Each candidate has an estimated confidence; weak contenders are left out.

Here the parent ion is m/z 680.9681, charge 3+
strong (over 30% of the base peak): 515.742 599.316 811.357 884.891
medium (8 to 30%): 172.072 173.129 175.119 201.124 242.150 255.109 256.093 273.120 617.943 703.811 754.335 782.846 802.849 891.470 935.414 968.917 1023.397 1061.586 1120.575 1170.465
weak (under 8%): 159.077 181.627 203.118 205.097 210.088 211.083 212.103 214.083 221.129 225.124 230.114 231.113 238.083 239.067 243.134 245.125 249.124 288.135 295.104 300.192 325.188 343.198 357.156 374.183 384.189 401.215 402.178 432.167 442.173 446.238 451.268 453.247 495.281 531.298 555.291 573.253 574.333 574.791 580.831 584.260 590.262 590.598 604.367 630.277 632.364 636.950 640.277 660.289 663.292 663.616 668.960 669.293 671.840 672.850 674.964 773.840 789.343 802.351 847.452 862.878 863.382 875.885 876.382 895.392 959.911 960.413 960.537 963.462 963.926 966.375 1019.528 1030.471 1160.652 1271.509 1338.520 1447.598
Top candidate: NGTFGGTFNDC(cam)RDPTPER [confident, 99%]
PTMs: carbamidomethylation on C11
Chemical formula: C84H125N27O31S
Mass error: +3.4 ppm
Explained intensity: 64%
Bond coverage: 13 of 17
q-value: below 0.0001
Observed mass: 2039.882 Da
Fragment annotation: 811.357 [y14²⁺]; 884.891 [y15²⁺]; 599.316 [y5]; 515.742 [y8²⁺]; 782.846 [y13²⁺]; 255.109 [b3-H2O]; 273.120 [b3]; 935.414 [y16²⁺]; 703.811 [y11²⁺]; 175.119 [y1]; 172.072 [b2]; 802.849 [y14-NH3²⁺]; 256.093 [b3-NH3]; 754.335 [y12²⁺]; 221.129 [int. TF-CO]; 802.351 [y14-H2O²⁺]; 963.926 [y17²⁺]; 876.382 [y15-NH3²⁺]; 674.964 [prec-H2O³⁺]; 630.277 [y10²⁺]; 401.215 [y3]; 384.189 [y3-NH3]; 402.178 [b4-H2O]; 590.598 [y15³⁺ iso1]; 875.885 [y15-H2O²⁺]; 432.167 [int. DC(cam)R]; 231.113 [int. TF-H2O]; 245.125 [a3]; 590.262 [y15³⁺]; 249.124 [int. TF]; 773.840 [y13-H2O²⁺]; 1030.471 [y8]; 159.077 [int. GT]; 205.097 [int. FG]; 573.253 [y9²⁺]
Apparently also in the isolation window: TVVTLQDSLEKK/2 at m/z 680.89, with 201.124 [b2]; 300.192 [b3]; 604.367 [y5]; 847.452 [y7]; 960.537 [y8]; 1061.586 [y9]; 1160.652 [y10]

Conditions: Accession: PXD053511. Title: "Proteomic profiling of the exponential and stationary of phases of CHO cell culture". Sample: Cricetulus griseus. Sample conditions: strain: CHO-K1GS (non-antibody producing); material: cell pellet; medium: CD FortiCHO with 4 mM L-glutamine; treatment: cycloheximide before harvest; dose: 100 µg/ml for 5 min; time: 96 h (exponential phase). Proteolytic enzyme: trypsin. Instrument = Orbitrap Eclipse; fragmentation = HCD.